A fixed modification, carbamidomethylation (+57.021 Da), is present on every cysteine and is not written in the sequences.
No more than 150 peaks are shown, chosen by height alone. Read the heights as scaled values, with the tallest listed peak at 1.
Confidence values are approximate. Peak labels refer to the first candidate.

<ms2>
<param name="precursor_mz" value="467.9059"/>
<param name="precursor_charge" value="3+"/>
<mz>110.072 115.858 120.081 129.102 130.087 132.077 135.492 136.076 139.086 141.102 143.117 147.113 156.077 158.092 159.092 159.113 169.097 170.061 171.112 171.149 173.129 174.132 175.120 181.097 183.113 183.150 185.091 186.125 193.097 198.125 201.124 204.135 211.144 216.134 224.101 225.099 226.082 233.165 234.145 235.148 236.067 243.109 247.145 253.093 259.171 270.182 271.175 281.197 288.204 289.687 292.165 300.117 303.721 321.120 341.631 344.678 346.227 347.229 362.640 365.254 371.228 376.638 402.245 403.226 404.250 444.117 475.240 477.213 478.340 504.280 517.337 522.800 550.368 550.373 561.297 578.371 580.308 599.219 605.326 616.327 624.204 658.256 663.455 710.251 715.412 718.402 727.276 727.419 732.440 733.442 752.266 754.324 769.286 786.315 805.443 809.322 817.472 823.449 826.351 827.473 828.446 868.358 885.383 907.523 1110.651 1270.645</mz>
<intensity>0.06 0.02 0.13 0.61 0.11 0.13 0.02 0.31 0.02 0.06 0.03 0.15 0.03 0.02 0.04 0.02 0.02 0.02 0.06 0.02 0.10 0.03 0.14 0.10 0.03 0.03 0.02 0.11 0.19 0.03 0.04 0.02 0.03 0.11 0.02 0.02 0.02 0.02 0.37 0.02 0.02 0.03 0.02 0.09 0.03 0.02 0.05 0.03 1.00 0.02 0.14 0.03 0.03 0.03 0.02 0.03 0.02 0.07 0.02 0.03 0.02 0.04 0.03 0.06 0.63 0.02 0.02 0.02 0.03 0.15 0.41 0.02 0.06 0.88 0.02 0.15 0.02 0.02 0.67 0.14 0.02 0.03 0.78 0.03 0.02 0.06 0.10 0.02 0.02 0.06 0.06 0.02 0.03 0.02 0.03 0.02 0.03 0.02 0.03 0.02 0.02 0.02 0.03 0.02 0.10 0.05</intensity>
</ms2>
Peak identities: 147.113: y1 +K; 234.145: y2 +S; 347.229: y3 +L; 404.250: y4 +G; 517.337: y5 +L; 259.171: y5++; 907.523: y8 +YQV; 522.800: y9++ +H; 580.308: y10++ +D; 243.109: b2 +NQ; 658.256: b5 +DHY; 786.315: b6 +Q; 885.383: b7 +V; 129.102: y1-H2O; 130.087: y1-NH3; 216.134: y2-H2O; 1270.645: y11-NH3; 225.099: b2-H2O; 226.082: b2-NH3; 321.120: b5-NH3++; 769.286: b6-NH3; 868.358: b7-NH3; 270.182: internal VLG; 371.228: internal LGLS; 504.280: internal YQVL; 110.072: immonium H; 136.076: immonium Y; 235.148: y2 M+1
Best hit: NQDHYQVLGLSK (90%)
Formula: C61H96N18O20 | Theoretical neutral mass: 1400.7048 Da | Cleavages seen: 10 of 11 | Protein match: J domain-containing protein (BJF96_g3646, A0A2J8DTF0) | Residues: 99-110 | Order not shown by the fragments: N1-Q2

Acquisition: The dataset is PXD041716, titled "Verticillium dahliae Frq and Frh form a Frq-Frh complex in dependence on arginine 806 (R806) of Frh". Derived from Verticillium dahliae JR2. Mycelia grown 2 days in simulated xylem medium in light; GFP-trap pull-down; chloroform-methanol extraction; trypsin digestion with RapiGest; StageTip cleanup; LC-MS/MS on Q Exactive HF (HCD); MaxQuant/Perseus label-free analysis. The proteins had been digested by trypsin. Analysis was carried out on Q Exactive HF. Fragment m/z values are singly charged equivalents where a charge could be assigned, and as recorded otherwise.